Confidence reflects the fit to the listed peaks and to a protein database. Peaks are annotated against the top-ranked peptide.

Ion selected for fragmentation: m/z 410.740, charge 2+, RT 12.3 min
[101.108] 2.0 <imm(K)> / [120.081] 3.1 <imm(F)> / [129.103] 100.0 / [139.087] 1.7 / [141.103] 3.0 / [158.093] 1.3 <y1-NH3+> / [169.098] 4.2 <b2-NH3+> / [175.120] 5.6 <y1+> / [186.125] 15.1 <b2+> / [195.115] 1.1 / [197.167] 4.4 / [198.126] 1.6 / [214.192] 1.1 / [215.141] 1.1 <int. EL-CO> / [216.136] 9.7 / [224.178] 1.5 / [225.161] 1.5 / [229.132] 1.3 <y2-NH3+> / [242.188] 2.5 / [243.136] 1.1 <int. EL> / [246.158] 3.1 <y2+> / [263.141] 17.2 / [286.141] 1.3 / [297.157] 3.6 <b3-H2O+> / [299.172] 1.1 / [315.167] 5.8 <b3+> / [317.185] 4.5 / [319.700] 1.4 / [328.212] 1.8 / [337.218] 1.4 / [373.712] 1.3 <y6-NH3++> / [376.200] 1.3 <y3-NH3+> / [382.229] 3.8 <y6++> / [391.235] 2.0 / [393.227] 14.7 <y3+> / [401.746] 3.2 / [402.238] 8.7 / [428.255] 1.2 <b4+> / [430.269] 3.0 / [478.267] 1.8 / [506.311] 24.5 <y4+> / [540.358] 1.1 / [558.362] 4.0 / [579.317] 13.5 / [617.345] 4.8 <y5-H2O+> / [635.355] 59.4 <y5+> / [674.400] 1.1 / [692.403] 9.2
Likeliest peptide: GKELFAR
Confidence: probable
Runners-up: GKEIFAR [unlikely]
I/L variants: identical fragment masses.
Modifications: none; Monoisotopic mass: 819.4603 Da; Intensity explained: 44%; Bond coverage: 6 of 6; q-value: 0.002; Measured neutral mass: 819.465 Da

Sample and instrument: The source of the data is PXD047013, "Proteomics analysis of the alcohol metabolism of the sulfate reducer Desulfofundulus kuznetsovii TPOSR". The biological material was derived from Desulfofundulus sp. TPOSR. Recorded for this sample: strain: TPOSR (DSM 110707); genome: GCF_011393055.1; material: cells; treatment: methanol (20 mM) as electron donor; time: mid-exponential phase. Cleavage enzyme: trypsin. The peptide ions were fragmented by HCD; the mass spectrometer was Orbitrap Exploris 480.